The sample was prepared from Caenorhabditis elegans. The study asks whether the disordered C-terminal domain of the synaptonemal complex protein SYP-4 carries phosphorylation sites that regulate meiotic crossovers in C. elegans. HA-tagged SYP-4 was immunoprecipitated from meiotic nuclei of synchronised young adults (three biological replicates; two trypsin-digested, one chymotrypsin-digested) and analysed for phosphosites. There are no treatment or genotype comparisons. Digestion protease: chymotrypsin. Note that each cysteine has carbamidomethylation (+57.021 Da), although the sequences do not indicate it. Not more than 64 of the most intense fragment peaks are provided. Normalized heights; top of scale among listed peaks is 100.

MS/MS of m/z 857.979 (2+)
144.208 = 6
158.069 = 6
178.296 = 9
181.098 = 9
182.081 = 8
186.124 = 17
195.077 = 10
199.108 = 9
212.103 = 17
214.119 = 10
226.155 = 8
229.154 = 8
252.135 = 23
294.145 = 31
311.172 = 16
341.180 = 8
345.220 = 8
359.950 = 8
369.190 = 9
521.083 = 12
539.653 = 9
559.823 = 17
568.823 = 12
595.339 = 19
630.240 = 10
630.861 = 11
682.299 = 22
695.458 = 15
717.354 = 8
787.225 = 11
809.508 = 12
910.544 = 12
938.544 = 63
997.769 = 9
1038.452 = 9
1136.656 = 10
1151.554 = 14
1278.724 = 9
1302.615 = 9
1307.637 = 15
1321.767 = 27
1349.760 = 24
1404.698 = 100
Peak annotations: y1 (182.08), b2 (214.12), b6 (695.46), b7 (809.51), b8 (938.54), b10 (1136.66), b10^2 (568.82), b12 (1278.72), b13 (1349.76), b10-H2O^2 (559.82), b11-H2O^2 (595.34), b12-H2O^2 (630.86), a2 (186.12), a8 (910.54), a13 (1321.77), internal PTAA (341.18)
Possible identities:
  NVLRVINEPTAAALAY 90%
Explained intensity: 41%; Backbone bonds with an ion: 8 of 15; Precursor neutral mass: 1713.943 Da